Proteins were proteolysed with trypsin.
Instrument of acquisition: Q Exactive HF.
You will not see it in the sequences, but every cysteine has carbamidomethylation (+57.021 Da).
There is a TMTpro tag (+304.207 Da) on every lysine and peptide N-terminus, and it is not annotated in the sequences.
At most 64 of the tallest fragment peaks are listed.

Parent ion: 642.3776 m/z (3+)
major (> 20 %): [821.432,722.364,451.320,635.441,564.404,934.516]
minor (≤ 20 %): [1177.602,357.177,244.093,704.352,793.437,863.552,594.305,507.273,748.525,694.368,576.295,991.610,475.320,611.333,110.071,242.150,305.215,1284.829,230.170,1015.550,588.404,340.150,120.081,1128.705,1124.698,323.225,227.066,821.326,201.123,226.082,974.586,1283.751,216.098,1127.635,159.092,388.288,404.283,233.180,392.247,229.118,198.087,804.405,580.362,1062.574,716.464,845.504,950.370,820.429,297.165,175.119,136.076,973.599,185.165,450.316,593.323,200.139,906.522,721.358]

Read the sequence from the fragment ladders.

Precursor neutral mass is 1924.111 Da (m/z 642.3776, charge state 3+).

y series, read from the C-terminus, starting from water plus a proton (19.018):
y1 451.320: +432.302 = K(+304.21)
y2 564.404: +113.084 = L/I
y3 635.441: +71.037 = A
y4 748.525: +113.084 = L/I
y5 863.552: +115.027 = D
y6 991.610: +128.058 = Q
Spacing between the final y ion and MH+: 933.51 = a gap that this step does not resolve

From a start of one proton (1.007), the b ions read from the N-terminal end:
b1 392.247: +391.240 = S with the terminal +304.21
b2 507.273: +115.026 = D
b3 594.305: +87.032 = S
b4 722.364: +128.059 = Q
b5 821.432: +99.068 = V
b6 934.516: +113.084 = L/I
b7 1062.574: +128.058 = Q
b8 1177.602: +115.028 = D

The peptide that matches is SDSQVIQDIALK, with a calculated mass of 1924.113 Da. Caveat: nothing in these steps tells L from I.

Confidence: high
Peak labels:
internal SQ-H2O 198.087
internal DI-CO 201.123
internal SQ 216.098
internal DI 229.118
internal IQ 242.150
internal QD 244.093
intact tag 305.215
internal IQD 357.177
b1 392.247
y1 451.320
b2 507.273
y2 564.404
b3-H2O 576.295
b3 594.305
y3 635.441
a4 694.368
b4-H2O 704.352
b4 722.364
y4 748.525
a5 793.437
b5-NH3 804.405
b5 821.432
y5 863.552
a6 906.522
b6 934.516
y6-H2O 973.599
y6-NH3 974.586
y6 991.610
b7 1062.574
b8 1177.602